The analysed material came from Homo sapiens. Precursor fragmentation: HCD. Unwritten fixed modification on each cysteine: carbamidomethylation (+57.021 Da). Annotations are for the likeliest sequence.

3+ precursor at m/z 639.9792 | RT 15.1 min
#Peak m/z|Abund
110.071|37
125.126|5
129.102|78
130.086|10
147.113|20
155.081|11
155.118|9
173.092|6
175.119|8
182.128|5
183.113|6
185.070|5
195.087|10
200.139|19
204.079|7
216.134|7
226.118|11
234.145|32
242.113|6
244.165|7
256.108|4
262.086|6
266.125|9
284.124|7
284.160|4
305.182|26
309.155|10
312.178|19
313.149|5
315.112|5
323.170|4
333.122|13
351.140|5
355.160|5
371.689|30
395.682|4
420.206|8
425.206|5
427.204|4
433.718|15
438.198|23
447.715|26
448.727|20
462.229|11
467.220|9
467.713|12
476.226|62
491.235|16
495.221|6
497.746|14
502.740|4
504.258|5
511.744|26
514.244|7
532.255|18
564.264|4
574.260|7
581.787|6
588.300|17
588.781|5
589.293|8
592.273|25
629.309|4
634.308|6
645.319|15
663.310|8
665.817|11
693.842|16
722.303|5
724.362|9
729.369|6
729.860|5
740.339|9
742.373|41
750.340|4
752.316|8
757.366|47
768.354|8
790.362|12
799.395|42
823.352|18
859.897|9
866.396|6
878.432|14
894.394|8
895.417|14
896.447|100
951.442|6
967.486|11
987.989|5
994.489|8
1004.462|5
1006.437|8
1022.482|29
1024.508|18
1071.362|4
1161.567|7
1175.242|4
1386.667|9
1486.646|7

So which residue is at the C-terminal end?
Lysine, K.

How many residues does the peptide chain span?
The peptide is 20 residues long.

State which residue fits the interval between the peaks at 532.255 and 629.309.
A gap of 97.054 fits proline (P), residue mass 97.053.

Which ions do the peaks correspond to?
896.447 = y10, 129.102 = y1-H2O, 476.226 = b9^2, 757.366 = b7, 799.395 = y9, 742.373 = y8, 110.071 = imm. H, 234.145 = y2, 371.689 = y8^2, 1022.482 = b10, 447.715 = b8^2, 305.182 = y3, 511.744 = b10^2, 438.198 = int. PGPAD, 448.727 = y10^2, 147.113 = y1, 200.139 = b2, 532.255 = b5, 1024.508 = y12, 588.300 = y6, 693.842 = y15^2, 491.235 = int. PQHGA, 645.319 = y7, 878.432 = y10-H2O, 895.417 = y19^2, 333.122 = int. ATC, 467.713 = b9-NH3^2, 967.486 = y11, 155.081 = int. PG, 665.817 = b14^2, 226.118 = int. PQ, 309.155 = int. PGPG, 130.086 = y1-NH3, 195.087 = int. HG, 266.125 = int. QH, 859.897 = y18^2, 467.220 = b9-H2O^2, 724.362 = y8-H2O, 740.339 = b7-NH3, 1386.667 = y15, 994.489 = a10, 420.206 = y4, 514.244 = b5-H2O, 284.124 = int. PAD, 1161.567 = y13, 216.134 = y2-H2O, 262.086 = int. TC, 729.369 = y16^2, 951.442 = b9, 183.113 = b2-NH3, 634.308 = p-NH3^3, 173.092 = int. AT, 355.160 = int. PADA, 315.112 = int. ATC-H2O, 588.781 = b12^2, 182.128 = b2-H2O, 504.258 = a5, 1004.462 = b10-H2O, 502.740 = b10-H2O^2, 284.160 = b3-NH3, 629.309 = b6, 323.170 = int. APGP

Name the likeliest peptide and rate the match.
1) KATCAPQHGAPGPGPADASK: near certain, 99%

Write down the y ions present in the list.
y1, y2, y3, y4, y6, y7, y8, y9, y10, y11, y12, y13, y15, y16, y18 and y19.

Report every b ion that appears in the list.
b2, b5, b6, b7, b8, b9, b10, b12 and b14.

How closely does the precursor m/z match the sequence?
Referenced to the computed m/z of 639.9794, the error is -0.3 ppm.

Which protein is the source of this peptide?
Filamin-A (FLNA, P21333), residues 2540 to 2559.